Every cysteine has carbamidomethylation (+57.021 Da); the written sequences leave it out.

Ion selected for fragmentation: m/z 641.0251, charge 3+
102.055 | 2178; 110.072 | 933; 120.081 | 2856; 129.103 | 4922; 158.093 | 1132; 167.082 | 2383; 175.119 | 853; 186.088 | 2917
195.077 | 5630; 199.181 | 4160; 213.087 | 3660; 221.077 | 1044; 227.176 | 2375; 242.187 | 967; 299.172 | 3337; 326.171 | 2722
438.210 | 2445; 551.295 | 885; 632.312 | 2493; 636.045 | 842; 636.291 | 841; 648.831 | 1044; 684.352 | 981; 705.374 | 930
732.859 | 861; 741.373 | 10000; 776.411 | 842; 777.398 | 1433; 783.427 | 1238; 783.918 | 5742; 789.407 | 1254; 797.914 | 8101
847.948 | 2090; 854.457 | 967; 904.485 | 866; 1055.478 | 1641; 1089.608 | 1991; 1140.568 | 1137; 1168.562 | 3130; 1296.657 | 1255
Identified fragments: a2 = 199.181 | immonium F = 120.081 | y4 = 438.210 | b2 = 227.176 | immonium E = 102.055 | y15++ = 847.948 | y10 = 1089.608 | y14++ = 783.427 | immonium H = 110.072 | y5 = 551.295 | y16++ = 904.485
Proposed sequence: ILEFNSKPNTLLLPNHA, highly likely
PTMs: none; Elemental formula: C88H141N23O25; Matched intensity: 23%; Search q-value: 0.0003; Order not shown by the fragments: F4-K7, P8-L12, P14-A17

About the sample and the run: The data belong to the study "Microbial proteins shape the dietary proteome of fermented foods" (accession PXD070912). Conditions of this sample: material: tempeh; extract: SDS lysate, S-Trap tryptic peptides. Enzymatic digestion was performed using trypsin. The measurements used Orbitrap Exploris 480 as the mass spectrometer and HCD for fragmentation.